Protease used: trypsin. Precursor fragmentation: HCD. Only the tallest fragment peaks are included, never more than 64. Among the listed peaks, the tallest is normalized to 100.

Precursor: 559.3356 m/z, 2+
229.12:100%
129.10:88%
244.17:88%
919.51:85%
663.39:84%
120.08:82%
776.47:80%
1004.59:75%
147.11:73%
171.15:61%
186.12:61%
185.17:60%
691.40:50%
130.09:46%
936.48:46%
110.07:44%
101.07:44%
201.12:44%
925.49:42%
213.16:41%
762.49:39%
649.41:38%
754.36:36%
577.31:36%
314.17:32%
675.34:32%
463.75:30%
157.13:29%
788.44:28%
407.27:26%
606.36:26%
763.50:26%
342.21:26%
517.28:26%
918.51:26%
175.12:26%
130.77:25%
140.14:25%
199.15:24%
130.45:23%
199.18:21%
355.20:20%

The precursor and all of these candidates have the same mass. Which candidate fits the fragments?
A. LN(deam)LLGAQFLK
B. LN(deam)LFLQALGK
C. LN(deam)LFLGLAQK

Answer: A (LN(deam)LLGAQFLK). The matched b and y ions number 8 for A, 5 for B and 5 for C.

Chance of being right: 0.99
Interpreted peaks: 101.07 is Q immonium | 120.08 is F immonium | 129.10 is y1-H2O | 130.09 is y1-NH3 | 147.11 is y1 | 201.12 is a2 | 229.12 is b2 | 342.21 is b3 | 407.27 is y3 | 606.36 is y5 | 663.39 is y6 | 776.47 is y7 | 1004.59 is y9